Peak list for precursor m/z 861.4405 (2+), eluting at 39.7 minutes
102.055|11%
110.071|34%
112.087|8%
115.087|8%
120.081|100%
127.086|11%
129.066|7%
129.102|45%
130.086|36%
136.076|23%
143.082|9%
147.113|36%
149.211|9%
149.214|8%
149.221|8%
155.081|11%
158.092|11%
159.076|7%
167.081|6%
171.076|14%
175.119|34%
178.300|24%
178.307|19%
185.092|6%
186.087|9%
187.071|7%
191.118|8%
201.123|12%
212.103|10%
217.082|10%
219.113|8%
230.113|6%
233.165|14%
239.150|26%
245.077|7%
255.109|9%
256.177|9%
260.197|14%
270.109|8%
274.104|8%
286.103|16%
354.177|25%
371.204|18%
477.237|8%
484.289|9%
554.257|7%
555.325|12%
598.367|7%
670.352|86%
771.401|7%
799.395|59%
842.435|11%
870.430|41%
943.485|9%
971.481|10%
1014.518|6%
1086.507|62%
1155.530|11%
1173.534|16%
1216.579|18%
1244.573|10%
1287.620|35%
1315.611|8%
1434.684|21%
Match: VRDLADEATDSAAFIK
Confidence: 0.99
PTMs: none
Molecular formula: C74H120N20O27
Monoisotopic mass: 1720.8632 Da
Residues the ladder does not order: V1-R2
Identified fragments: {"immonium E": 102.06, "immonium R-17": 112.09, "int(AA-28)": 115.09, "immonium F": 120.08, "y(1)-18": 129.10, "y(1)-17": 130.09, "int(AA)": 143.08, "y(1)": 147.11, "int(SA)": 159.08, "int(AD)": 187.07, "int(AF-28)": 191.12, "int(SAA-18)": 212.10, "int(TD)": 217.08, "int(AF)": 219.11, "int(SAA)": 230.11, "b(2)-17": 239.15, "int(DE)": 245.08, "b(2)": 256.18, "y(2)": 260.20, "int(DSA)": 274.10, "b(3)-17": 354.18, "b(3)": 371.20, "b(9)-18^2+": 477.24, "b(4)": 484.29, "b(5)": 555.33, "b(6)": 670.35, "a(7)": 771.40, "b(7)": 799.40, "a(8)": 842.44, "b(8)": 870.43, "a(9)": 943.49, "b(9)": 971.48, "b(10)": 1086.51, "b(11)-18": 1155.53, "b(11)": 1173.53, "a(12)": 1216.58, "b(12)": 1244.57, "a(13)": 1287.62, "b(13)": 1315.61}

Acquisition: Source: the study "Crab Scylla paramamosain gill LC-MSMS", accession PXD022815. The material is from Scylla paramamosain. The enzyme used for digestion was trypsin. The instrument was Orbitrap Fusion Lumos, and the fragmentation method was HCD.